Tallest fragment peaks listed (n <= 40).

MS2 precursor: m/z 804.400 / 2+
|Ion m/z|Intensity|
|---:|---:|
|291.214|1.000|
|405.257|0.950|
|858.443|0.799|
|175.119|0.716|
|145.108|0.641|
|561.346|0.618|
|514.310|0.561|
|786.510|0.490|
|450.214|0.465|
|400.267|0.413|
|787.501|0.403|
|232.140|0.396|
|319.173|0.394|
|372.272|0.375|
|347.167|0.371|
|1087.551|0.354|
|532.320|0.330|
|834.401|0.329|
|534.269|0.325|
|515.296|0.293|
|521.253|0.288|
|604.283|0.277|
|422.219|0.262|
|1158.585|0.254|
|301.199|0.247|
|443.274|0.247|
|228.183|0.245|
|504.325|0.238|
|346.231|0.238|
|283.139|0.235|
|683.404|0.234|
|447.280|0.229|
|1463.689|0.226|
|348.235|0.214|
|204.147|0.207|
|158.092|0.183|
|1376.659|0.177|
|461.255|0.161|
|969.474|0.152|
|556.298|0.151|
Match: (+144.10)-SSMATQPANTQATR (strong)
Modified residues: an iTRAQ 4-plex tag on the N-terminus
Molecular formula: C61[13C]3H110N21[15N]O24S
Calculated mass: 1606.7855 Da
Matched intensity: 39%
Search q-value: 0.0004
Protein's organism: Mus musculus
Peptide ends: one end was not made by the enzyme
Matched peaks: 145.108 (cleaved tag), 158.092 (y1-17), 175.119 (y1), 204.147 (a1), 232.140 (b1), 283.139 (internal PAN), 319.173 (b2), 422.219 (a3), 450.214 (b3), 521.253 (b4), 604.283 (b5-18), 858.443 (y8), 969.474 (y9-17), 1087.551 (y10), 1158.585 (y11), 1376.659 (y13)

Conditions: The material is from Mus musculus. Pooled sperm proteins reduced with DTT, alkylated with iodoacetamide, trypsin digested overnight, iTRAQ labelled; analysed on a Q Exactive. Conditions of this sample: material: sperm; itraq mix: Cmtm4 knockout and wild type. Cleavage enzyme: trypsin. Recorded on Q Exactive.